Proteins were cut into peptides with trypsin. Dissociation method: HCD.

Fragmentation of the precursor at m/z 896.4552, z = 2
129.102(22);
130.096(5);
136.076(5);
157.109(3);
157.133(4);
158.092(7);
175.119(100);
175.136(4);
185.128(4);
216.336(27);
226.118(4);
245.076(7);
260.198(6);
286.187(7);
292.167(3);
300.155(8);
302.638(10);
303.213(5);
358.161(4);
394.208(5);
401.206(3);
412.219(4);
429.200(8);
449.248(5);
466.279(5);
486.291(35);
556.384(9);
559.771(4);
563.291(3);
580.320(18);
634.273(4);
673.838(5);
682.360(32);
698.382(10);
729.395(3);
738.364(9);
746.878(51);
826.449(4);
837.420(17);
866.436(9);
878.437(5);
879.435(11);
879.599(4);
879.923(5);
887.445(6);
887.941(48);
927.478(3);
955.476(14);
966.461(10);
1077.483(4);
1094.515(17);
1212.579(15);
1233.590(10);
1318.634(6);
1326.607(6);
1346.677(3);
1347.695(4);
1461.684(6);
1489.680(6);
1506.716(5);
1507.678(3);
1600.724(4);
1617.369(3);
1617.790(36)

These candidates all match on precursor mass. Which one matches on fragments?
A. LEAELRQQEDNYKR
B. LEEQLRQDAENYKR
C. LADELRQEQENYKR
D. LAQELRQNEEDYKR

Best fit: C
Matching the b and y ions to the spectrum gives 8 for A, 9 for B, 19 for C and 7 for D.

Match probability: 99%
Identified fragments: {"y1+": 175.119, "y11++": 746.878, "parent-NH3++": 887.941, "b13+": 1617.790, "y10++": 682.360, "y4+": 580.320, "y8+": 1094.515, "y6+": 837.420, "b10+": 1212.579, "b8+": 955.476, "y9-NH3+": 1233.590, "b6+": 698.382, "y7+": 966.461, "y11-NH3++": 738.364, "b3+": 300.155, "b4+": 429.200, "internal DE": 245.076, "y1-NH3+": 158.092, "y2-NH3+": 286.187, "b12+": 1489.680, "b11+": 1326.607, "parent-H2O++": 887.445, "y2+": 303.213, "y10-NH3++": 673.838, "y3-NH3+": 449.248, "y3+": 466.279, "imm Y": 136.076, "b2+": 185.128, "y8-NH3+": 1077.483, "internal DEL": 358.161, "b7+": 826.449, "a2+": 157.133, "internal YK": 292.167, "y10-NH3+": 1346.677, "y4-NH3+": 563.291, "y1-H2O+": 157.109}